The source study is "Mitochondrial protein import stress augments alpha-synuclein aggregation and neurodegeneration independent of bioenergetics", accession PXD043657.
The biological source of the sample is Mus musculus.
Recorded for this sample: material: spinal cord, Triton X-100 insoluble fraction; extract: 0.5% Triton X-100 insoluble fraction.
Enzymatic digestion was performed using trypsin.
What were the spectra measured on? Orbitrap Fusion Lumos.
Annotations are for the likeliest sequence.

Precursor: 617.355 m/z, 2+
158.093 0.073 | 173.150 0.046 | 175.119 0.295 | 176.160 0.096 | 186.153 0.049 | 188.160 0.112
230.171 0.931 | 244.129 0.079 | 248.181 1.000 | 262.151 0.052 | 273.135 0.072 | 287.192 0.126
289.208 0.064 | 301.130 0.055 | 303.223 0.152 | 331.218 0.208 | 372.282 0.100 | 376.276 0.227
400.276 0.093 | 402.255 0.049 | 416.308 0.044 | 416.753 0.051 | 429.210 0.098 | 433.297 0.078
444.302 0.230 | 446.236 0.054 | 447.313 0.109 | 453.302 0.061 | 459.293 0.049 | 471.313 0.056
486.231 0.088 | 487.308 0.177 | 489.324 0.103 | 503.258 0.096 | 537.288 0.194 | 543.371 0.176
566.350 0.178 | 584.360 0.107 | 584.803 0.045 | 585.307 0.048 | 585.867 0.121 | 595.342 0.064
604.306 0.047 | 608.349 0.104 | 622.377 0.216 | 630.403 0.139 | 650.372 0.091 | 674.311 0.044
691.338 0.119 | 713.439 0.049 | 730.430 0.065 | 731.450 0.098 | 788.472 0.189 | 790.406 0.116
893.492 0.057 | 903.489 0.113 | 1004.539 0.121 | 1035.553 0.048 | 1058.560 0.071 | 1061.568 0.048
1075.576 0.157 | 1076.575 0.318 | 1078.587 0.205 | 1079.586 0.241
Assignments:
m/z 175.12: y1 +R
m/z 262.15: y2 +S
m/z 446.24: y4 +PS
m/z 503.26: y5 +G
m/z 604.31: y6 +T
m/z 691.34: y7 +S
m/z 790.41: y8 +V
m/z 903.49: y9 +L
m/z 331.22: b1 +(tmt)-T
m/z 444.30: b2 +L
m/z 543.37: b3 +V
m/z 630.40: b4 +S
m/z 731.45: b5 +T
m/z 788.47: b6 +G
m/z 158.09: y1-NH3
m/z 429.21: y4-NH3
m/z 486.23: y5-NH3
m/z 674.31: y7-NH3
m/z 713.44: b5-H2O
m/z 303.22: a1
m/z 416.31: a2
m/z 608.35: p-H2O^2
m/z 230.17: whole tag
Call: (tmt)-TLVSTGPSSR
Match probability: 99%
Close rivals: nothing close
Modifications: a TMT 6/10/11-plex tag on the N-terminus | Molecular formula: C49[13C]4H93N14[15N]O18 | Monoisotopic mass: 1232.6928 Da | Explained intensity: 40% | Species: Mus musculus | Neutral mass: 1232.695 Da | Specificity: one end was not made by the enzyme | Order not fixed by the main ion series: P7-S8